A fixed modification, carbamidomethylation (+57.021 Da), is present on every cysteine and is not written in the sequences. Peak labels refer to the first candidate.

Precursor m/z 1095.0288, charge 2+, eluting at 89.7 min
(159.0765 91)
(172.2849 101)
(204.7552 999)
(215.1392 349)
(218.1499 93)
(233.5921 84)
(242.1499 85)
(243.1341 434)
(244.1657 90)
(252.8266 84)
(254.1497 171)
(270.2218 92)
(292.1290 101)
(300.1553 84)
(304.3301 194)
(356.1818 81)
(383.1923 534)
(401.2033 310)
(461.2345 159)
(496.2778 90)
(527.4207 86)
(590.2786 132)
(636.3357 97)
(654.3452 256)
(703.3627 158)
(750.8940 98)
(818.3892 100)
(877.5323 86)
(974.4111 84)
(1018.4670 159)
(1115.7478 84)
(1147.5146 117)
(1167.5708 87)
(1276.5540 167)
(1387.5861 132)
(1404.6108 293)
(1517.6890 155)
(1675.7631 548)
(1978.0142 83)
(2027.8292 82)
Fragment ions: y2 +AK at 218.15, y4 +NE at 461.23, y5 +E at 590.28, y6 +L at 703.36, y7 +D at 818.39, y9 +AE at 1018.47, y10 +E at 1147.51, y11 +E at 1276.55, y12 +Q at 1404.61, y13 +L at 1517.69, y15 +GT at 1675.76, b2 +LE at 243.13, b3 +G at 300.16, b4 +T at 401.20, y12-NH3 at 1387.59, b4-H2O at 383.19, b5-H2O at 496.28, b7-H2O at 654.35, a2 at 215.14, int GT at 159.08, int LQ at 242.15
Ranked matches:
1. LEGTIGTLQEEAEDLENEAK (99%)
Precursor error: +2.2 ppm
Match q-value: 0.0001
Order not fixed by the main ion series: L1-E2, G6-T7, A12-E13, N17-E18, A19-K20

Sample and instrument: Cleaved with trypsin. Mass spectrometer used: Q Exactive.